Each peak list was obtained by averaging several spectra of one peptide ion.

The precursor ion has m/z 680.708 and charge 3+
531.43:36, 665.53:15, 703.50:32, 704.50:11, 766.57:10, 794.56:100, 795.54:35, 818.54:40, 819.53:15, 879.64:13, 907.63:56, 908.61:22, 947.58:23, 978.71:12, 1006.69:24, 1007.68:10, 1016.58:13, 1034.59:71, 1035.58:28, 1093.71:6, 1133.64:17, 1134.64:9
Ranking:
1) VARPGAIEIVSEDTAVTVGR, probability 90%
Explained intensity: 100% | Order taken from the database: V1-I7, T14-A15, V16-R20
Identified fragments:
531.43	y_5
665.53	b_7
703.50	y_7
704.50	y_7 iso1
766.57	a_8
794.56	b_8
795.54	b_8 iso1
818.54	y_8
819.53	y_8 iso1
879.64	a_9
907.63	b_9
908.61	b_9 iso1
947.58	y_9
978.71	a_10
1006.69	b_10
1007.68	b_10 iso1
1016.58	y_10-18
1034.59	y_10
1035.58	y_10 iso1
1093.71	b_11
1133.64	y_11
1134.64	y_11 iso1

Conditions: Organism of origin: Zea mays. Fragmented by HCD. Expect fragment mass errors of up to 0.5 m/z.